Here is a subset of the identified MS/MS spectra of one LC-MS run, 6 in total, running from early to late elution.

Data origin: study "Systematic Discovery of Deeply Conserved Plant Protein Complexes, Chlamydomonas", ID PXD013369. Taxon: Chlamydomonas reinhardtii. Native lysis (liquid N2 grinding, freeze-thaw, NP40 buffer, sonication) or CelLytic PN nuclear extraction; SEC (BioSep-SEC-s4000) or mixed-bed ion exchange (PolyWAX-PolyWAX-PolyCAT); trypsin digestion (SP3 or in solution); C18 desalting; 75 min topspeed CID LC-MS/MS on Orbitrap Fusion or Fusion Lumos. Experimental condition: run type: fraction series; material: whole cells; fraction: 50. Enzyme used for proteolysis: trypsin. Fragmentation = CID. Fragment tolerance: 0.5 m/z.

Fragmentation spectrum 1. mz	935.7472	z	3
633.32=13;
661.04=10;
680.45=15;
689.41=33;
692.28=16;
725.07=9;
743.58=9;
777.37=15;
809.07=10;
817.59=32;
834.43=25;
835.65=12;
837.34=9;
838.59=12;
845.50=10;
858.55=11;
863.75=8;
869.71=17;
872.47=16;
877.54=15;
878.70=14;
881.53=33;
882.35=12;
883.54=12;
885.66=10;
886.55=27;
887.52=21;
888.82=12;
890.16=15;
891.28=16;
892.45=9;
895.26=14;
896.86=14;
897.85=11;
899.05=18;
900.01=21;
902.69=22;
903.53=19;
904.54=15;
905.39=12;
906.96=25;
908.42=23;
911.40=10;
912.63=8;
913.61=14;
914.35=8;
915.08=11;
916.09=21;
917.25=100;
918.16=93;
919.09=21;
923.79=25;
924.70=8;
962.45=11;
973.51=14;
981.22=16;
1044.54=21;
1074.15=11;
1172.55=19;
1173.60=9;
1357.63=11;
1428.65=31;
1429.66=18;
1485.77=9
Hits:
1) SAGQEDAGEQAGAGGAAGPSSSGAGGSGTSAAAR (90%)
Explained intensity: 40%
Bonds covered: 12 of 33
Matched peaks: y7 (633.32), y16^2 (661.04), y17^2 (689.41), y18^2 (725.07), b18^2 (743.58), y9 (777.37), y21^2 (817.59), y10 (834.43), b9 (845.50), y23^2 (881.53), y24^2 (917.25), y12 (962.45), b10 (973.51), y25^2 (981.22), b11 (1044.54), y27^2 (1074.15), b13 (1172.55), b13 M+1 (1173.60), b16 (1357.63), b17 (1428.65), b17 M+1 (1429.66), b18 (1485.77)

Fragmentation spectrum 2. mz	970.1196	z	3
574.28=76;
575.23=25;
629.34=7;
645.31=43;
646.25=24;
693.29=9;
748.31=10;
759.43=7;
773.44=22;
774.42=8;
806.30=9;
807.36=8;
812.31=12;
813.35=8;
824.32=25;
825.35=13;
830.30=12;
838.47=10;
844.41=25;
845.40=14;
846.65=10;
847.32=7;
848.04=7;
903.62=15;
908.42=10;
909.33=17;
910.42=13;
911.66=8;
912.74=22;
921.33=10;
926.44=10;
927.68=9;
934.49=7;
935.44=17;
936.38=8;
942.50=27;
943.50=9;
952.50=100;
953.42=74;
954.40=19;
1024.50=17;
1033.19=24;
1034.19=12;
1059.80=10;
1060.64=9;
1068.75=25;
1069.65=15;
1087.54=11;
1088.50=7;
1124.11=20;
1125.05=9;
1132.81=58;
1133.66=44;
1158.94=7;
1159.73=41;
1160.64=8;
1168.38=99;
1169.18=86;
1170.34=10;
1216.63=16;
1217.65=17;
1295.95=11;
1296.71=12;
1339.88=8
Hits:
1) EQQHQVQQGTEAASGIEDGAAQAPSASGR (90%)
Explained intensity: 36%
Bonds covered: 6 of 28
Matched peaks: y6 (574.28), y6 M+1 (575.23), y7 (645.31), y7 M+1 (646.25), y8 (773.44), y8 M+1 (774.42), y9 (844.41), y9 M+1 (845.40), b16^2 (847.32), b20^2 (1033.19), b21^2 (1068.75), y12 (1087.54), y12 M+1 (1088.50), b22^2 (1132.81), b23-H2O^2 (1158.94), b23^2 (1168.38), y13 or b24^2 (1216.63)

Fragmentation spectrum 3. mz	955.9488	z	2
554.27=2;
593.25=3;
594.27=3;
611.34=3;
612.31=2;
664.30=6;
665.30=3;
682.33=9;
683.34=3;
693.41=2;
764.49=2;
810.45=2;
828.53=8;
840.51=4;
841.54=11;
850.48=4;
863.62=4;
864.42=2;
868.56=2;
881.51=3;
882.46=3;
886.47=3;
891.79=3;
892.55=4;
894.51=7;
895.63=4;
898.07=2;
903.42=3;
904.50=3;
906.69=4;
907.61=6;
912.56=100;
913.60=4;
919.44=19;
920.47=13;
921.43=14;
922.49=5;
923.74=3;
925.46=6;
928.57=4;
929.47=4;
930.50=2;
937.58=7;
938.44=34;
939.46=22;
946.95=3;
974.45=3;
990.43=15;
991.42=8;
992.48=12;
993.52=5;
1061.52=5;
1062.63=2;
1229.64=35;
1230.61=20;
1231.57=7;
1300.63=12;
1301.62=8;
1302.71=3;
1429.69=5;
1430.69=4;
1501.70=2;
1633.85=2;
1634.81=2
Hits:
1) GAGPQAEAPAAAPSGADVDMK (90%)
Explained intensity: 44%
Bonds covered: 8 of 20
Matched peaks: b7-H2O (593.25), b7-NH3 (594.27), b7 (611.34), b8-H2O (664.30), b8 (682.33), b8 M+1 (683.34), b10 (850.48), y18^2 (863.62), b11-H2O (903.42), y9 (919.44), y9 M+1 (920.47), b11 (921.43), b11 M+1 (922.49), prec-H2O^2 (946.95), b12-H2O (974.45), y10 (990.43), y10 M+1 (991.42), b12 (992.48), b12 M+1 (993.52), y13 (1229.64), y13 M+1 (1230.61), y14 (1300.63), y14 M+1 (1301.62), y15 (1429.69), y15 M+1 (1430.69), b18-NH3 (1501.70), b19 (1633.85), b19 M+1 (1634.81)

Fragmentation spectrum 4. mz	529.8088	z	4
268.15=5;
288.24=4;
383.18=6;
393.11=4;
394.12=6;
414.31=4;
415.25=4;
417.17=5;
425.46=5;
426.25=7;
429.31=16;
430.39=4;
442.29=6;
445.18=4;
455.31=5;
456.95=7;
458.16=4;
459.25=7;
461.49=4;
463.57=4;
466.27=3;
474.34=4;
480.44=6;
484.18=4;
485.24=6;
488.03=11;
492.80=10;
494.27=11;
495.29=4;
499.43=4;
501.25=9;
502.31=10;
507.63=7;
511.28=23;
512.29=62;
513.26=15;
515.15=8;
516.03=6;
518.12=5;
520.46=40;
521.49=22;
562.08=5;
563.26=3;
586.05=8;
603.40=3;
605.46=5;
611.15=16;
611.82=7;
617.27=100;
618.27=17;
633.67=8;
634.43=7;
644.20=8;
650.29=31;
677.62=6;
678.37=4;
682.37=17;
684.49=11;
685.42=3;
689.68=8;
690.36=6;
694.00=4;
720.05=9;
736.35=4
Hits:
1) APVPSLLATGAVHHHLVQLR (99%)
Explained intensity: 32%
Bonds covered: 7 of 19
Matched peaks: b3 (268.15), y2 (288.24), y4 (515.15), y8^2 (520.46), y17^3 (617.27), y18^3 (650.29), b7 (678.37), y12^2 (684.49), y13^2 (720.05)

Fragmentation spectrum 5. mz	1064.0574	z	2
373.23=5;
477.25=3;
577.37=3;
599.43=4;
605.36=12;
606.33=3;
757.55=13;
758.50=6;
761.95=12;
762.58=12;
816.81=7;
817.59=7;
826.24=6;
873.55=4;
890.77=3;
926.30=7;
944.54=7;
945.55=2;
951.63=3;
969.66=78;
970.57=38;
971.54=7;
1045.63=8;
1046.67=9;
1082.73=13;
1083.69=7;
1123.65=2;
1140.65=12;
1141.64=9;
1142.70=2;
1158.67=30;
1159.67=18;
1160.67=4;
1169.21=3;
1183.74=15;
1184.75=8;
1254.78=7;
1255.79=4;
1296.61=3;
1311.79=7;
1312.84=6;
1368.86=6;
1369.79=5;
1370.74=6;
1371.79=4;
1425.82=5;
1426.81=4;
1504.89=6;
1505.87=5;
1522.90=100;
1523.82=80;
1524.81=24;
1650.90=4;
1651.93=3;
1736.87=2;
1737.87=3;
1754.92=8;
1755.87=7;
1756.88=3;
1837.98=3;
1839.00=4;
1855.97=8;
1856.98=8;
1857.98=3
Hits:
1) YLAEQPGGGATLPDGTLLTPR (99%)
Explained intensity: 85%
Bonds covered: 15 of 20
Matched peaks: y3 (373.23), b4 (477.25), a5 (577.37), y5 (599.43), b5 (605.36), b5 M+1 (606.33), y7 (757.55), y7 M+1 (758.50), y16^2 (761.95), y17^2 (826.24), b9 (873.55), y18^2 (890.77), y19^2 (926.30), b10 (944.54), b10 M+1 (945.55), y9-H2O (951.63), y9 (969.66), y9 M+1 (970.57), b11 (1045.63), y10 (1082.73), y10 M+1 (1083.69), b12-H2O (1140.65), b12 (1158.67), b12 M+1 (1159.67), y11 (1183.74), y11 M+1 (1184.75), y12 (1254.78), y13 (1311.79), y13 M+1 (1312.84), y14 (1368.86), y14 M+1 (1369.79), b14 (1370.74), b14 M+1 (1371.79), y15 (1425.82), y15 M+1 (1426.81), y16-H2O (1504.89), y16 (1522.90), y16 M+1 (1523.82), y17 (1650.90), y17 M+1 (1651.93), b18-H2O (1736.87), b18-NH3 (1737.87), b18 (1754.92), b18 M+1 (1755.87), b19-H2O (1837.98), b19 (1855.97), b19 M+1 (1856.98)

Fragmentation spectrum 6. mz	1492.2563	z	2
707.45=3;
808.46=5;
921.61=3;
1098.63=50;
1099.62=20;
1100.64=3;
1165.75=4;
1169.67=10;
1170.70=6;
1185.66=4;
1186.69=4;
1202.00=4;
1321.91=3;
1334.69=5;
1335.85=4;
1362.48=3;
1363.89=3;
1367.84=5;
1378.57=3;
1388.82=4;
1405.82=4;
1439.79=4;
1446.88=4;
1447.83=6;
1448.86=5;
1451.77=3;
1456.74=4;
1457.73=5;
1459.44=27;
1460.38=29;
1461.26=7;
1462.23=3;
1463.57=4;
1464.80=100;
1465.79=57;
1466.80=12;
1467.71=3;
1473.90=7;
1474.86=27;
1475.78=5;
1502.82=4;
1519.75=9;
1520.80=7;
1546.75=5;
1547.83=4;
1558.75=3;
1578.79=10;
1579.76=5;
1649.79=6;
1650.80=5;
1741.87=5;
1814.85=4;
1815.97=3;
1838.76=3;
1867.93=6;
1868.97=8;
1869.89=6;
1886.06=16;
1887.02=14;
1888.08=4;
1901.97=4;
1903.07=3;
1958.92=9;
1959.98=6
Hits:
1) AQILANTILSGC[Carbamidomethyl]YNPPTAPGSQNVGNAVR (90%)
Explained intensity: 64%
Bonds covered: 9 of 28
Matched peaks: b8-NH3 (808.46), b9-NH3 (921.61), y11 (1098.63), y11 M+1 (1099.62), y12 (1169.67), y12 M+1 (1170.70), y14 (1367.84), b13-NH3 (1388.82), b13 (1405.82), y15-H2O (1446.88), y28^2 (1456.74), y15 (1464.80), y15 M+1 (1465.79), b14-NH3 (1502.82), b14 (1519.75), b14 M+1 (1520.80), y16 (1578.79), y16 M+1 (1579.76), y17 (1741.87), b17 (1814.85), b17 M+1 (1815.97), b18-H2O (1867.93), b18-NH3 (1868.97), b18-NH3 M+1 (1869.89), b18 (1886.06), b18 M+1 (1887.02), y18 (1901.97), y18 M+1 (1903.07), y19 (1958.92), y19 M+1 (1959.98)